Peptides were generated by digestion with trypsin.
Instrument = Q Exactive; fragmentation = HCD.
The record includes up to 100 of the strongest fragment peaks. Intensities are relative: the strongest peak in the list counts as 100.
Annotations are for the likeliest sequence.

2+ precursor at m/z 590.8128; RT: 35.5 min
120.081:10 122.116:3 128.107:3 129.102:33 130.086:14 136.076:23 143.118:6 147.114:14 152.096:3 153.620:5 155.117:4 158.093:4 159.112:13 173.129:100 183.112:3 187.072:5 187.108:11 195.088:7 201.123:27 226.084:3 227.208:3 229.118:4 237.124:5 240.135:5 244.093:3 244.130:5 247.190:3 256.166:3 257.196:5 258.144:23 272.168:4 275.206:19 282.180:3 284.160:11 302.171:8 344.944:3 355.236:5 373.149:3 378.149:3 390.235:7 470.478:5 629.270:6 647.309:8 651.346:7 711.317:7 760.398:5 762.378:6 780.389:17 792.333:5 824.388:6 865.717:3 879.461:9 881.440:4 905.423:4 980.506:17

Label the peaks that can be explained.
{"147.114": "y1 +K", "275.206": "y2 +K", "390.235": "y3 +D", "651.346": "y5 +NF", "780.389": "y6 +E", "879.461": "y7 +V", "980.506": "y8 +T", "201.123": "b2 +SL", "302.171": "b3 +T", "129.102": "y1-H2O", "130.086": "y1-NH3", "257.196": "y2-H2O", "762.378": "y6-H2O", "183.112": "b2-H2O", "284.160": "b3-H2O", "173.129": "a2", "226.084": "int(EN-H2O)", "229.118": "int(VE)", "244.093": "int(EN)", "244.130": "int(DK)", "120.081": "imm. F"}

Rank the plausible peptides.
1. SLTVENFDKK 0.99